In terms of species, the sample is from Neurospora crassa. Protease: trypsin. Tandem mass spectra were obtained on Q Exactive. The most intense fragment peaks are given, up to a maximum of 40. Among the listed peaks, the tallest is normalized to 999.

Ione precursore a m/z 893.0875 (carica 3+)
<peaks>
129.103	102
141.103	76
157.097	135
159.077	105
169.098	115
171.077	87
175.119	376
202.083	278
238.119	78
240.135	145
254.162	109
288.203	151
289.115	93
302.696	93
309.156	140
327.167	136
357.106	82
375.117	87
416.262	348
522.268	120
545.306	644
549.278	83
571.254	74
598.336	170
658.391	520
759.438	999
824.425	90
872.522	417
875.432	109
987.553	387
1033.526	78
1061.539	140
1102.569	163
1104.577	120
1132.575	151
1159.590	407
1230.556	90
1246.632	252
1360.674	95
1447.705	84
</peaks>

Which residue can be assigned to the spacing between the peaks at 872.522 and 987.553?
A residue mass of 115.027, that of aspartate (D), matches the observed gap of 115.031.

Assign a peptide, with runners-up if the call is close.
  VGTSPRPES[Phospho]PAASNSGDDLTIEQLR: 0.98

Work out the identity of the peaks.
175.12  y1
288.20  y2
416.26  y3
545.31  y4
658.39  y5
759.44  y6
872.52  y7
987.55  y8
1102.57  y9
1159.59  y10
1246.63  y11
1360.67  y12
1447.71  y13
157.10  b2
598.34  b6
824.43  b8
1230.56  b12
240.14  b3-H2O
327.17  b4-H2O
1061.54  b11-H3PO4
571.25  b11-H2O²⁺
1132.58  b12-H3PO4
129.10  a2
141.10  internal PA-CO
159.08  internal GT
169.10  internal PA
202.08  internal SN
254.16  internal PR
289.12  internal SNS
375.12  internal SGDD

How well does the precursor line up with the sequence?
A theoretical m/z of 893.0870 puts the error at +0.5 ppm.